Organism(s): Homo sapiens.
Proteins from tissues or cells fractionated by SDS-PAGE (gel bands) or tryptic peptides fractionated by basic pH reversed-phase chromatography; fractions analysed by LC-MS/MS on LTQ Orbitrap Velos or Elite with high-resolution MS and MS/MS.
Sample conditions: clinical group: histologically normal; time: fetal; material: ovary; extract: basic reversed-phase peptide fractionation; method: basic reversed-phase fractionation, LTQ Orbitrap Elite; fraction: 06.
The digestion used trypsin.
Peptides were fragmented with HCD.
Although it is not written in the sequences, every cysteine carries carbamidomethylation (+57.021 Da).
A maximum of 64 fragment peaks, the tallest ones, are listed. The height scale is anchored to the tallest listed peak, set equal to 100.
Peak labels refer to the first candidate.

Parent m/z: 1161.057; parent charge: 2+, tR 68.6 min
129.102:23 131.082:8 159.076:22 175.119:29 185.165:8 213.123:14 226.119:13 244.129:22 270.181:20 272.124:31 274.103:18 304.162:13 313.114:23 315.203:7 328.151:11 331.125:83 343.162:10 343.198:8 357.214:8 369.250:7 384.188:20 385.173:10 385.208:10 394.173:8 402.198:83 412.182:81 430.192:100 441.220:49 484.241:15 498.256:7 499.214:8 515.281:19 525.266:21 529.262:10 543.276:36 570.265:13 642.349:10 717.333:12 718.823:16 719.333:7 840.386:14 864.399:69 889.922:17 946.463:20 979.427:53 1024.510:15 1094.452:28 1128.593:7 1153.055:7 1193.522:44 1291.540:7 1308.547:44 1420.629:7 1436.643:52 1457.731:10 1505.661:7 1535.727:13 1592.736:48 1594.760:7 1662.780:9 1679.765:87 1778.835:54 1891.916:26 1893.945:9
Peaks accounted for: 430.192: b5; 1679.765: y14; 331.125: b4; 402.198: a5; 412.182: b5-H2O; 864.399: y6; 1778.835: y15; 979.427: y7; 1436.643: y11; 441.220: y3; 1592.736: y13; 1193.522: y9; 1308.547: y10; 543.276: b6; 272.124: DGV internal; 175.119: y1; 1094.452: y8; 1891.916: y16; 313.114: b4-H2O; 244.129: KD internal; 159.076: b2; 525.266: b6-H2O; 946.463: y16 2+; 270.181: GVI internal; 515.281: a6; 274.103: b3; 889.922: y15 2+; 718.823: y11 2+; 1024.510: y18 2+; 840.386: y14 2+; 304.162: y2; 570.265: y4; 717.333: y5; 343.162: ADGV internal; 385.208: DGVI internal; 642.349: b7; 343.198: VKD internal; 357.214: IVSG internal; 131.082: a2; 369.250: GVIV internal; 1128.593: b12
Sequence: SADGVIVSGVKDVDDFFEHER
Confidence in the match: 99%
Close rivals: n/a
Modifications: none
Theoretical neutral mass: 2320.0972 Da
Bond coverage: 18 of 20
Protein: Sorting nexin-6 (SNX6, Q9UNH7)
Protein's organism: Homo sapiens
Stretches of unproven order: S1-A2, G9-V10